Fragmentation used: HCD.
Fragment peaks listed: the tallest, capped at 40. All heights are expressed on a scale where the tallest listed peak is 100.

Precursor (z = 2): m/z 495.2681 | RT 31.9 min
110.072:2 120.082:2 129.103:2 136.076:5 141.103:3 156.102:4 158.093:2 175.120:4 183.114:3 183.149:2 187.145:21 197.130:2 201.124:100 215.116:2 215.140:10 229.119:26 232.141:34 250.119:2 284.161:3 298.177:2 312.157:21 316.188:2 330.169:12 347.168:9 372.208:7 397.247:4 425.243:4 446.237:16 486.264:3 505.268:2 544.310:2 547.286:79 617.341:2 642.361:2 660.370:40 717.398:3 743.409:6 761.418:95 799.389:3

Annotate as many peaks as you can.
| m/z | ion |
|---|---|
| 175.12 | y_1 +R |
| 232.14 | y_2 +G |
| 347.17 | y_3 +D |
| 446.24 | y_4 +V |
| 547.29 | y_5 +T |
| 660.37 | y_6 +L |
| 761.42 | y_7 +T |
| 229.12 | b_2 +DI |
| 330.17 | b_3 +T |
| 158.09 | y_1-NH3 |
| 215.12 | y_2-NH3 |
| 642.36 | y_6-H2O |
| 743.41 | y_7-H2O |
| 372.21 | y_7-H2O++ |
| 312.16 | b_3-H2O |
| 425.24 | b_4-H2O |
| 201.12 | a_2 |
| 486.26 | prec-H2O++ |
| 187.15 | int(IT-CO) |
| 197.13 | int(IT-H2O) |
| 215.14 | int(IT) |
| 298.18 | int(TLT-H2O) |
| 316.19 | int(TLT) |

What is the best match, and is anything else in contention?
DITLTVDGR
Match probability: 0.99